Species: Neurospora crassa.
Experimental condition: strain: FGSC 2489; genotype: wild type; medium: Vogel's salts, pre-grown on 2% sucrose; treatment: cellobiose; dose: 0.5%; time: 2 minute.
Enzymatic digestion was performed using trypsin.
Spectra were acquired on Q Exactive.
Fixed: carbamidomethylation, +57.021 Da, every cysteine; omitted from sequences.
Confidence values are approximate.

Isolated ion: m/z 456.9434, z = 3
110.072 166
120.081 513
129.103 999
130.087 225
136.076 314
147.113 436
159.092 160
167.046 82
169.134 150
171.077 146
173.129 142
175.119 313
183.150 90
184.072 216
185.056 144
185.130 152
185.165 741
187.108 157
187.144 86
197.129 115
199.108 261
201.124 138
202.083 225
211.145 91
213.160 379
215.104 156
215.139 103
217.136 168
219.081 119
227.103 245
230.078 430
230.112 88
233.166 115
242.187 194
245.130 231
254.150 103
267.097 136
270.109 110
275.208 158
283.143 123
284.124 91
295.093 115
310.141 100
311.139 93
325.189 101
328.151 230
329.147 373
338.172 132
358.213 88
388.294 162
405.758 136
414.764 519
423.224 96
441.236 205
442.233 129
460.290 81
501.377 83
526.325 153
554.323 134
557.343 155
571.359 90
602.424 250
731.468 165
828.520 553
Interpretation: NDVLVPETLLKK
P(correct): 99%
Molecular formula: C62H109N15O19; Theoretical neutral mass: 1367.8024 Da; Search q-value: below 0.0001; Organism: Neurospora crassa; Observed mass: 1367.808 Da; Stretches of unproven order: N1-D2
Fragment annotation: 129.103 = y1-H2O; 828.520 = y7; 414.764 = y7 2+; 147.113 = y1; 230.078 = b2; 329.147 = b3; 602.424 = y5; 328.151 = PET internal; 130.087 = y1-NH3; 202.083 = a2; 441.236 = PETL internal; 731.468 = y6; 388.294 = y3; 275.208 = y2; 405.758 = y7-H2O 2+; 554.323 = PETLL internal; 442.233 = b4; 310.141 = PET-H2O internal; 311.139 = b3-H2O; 501.377 = y4